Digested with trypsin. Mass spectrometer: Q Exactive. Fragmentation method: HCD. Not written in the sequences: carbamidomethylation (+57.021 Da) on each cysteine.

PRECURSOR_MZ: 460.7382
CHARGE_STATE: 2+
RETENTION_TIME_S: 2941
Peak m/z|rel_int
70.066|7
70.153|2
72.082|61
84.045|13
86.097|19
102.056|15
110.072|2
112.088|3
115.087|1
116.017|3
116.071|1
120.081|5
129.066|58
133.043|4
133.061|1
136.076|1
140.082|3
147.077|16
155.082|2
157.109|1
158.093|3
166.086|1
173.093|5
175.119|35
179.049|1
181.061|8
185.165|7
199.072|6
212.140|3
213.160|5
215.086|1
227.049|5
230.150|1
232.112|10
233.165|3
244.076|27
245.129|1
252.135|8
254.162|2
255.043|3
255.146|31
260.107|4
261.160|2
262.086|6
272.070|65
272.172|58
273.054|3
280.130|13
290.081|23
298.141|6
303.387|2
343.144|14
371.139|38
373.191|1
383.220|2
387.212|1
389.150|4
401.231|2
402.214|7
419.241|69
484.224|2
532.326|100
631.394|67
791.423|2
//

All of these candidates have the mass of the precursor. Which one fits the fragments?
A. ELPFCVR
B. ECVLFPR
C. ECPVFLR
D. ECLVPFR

(B)

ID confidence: 99%
Fragment ions: 70.066 (immonium P), 72.082 (immonium V), 84.045 (immonium E-H2O), 86.097 (immonium L/I), 102.056 (a1), 112.088 (immonium R-NH3), 120.081 (immonium F), 133.043 (immonium C(cam)), 157.109 (y1-H2O), 158.093 (y1-NH3), 175.119 (y1), 185.165 (int. VL-CO), 213.160 (int. VL), 232.112 (int. CV-CO), 233.165 (int. LF-CO), 245.129 (int. FP), 254.162 (y2-H2O), 255.146 (y2-NH3), 260.107 (int. CV), 261.160 (int. LF), 262.086 (a2), 272.070 (b2-H2O), 272.172 (y2), 290.081 (b2), 371.139 (b3-H2O), 373.191 (int. CVL), 389.150 (b3), 401.231 (y3-H2O), 402.214 (y3-NH3), 419.241 (y3), 484.224 (b4-H2O), 532.326 (y4), 631.394 (y5), 791.423 (y6)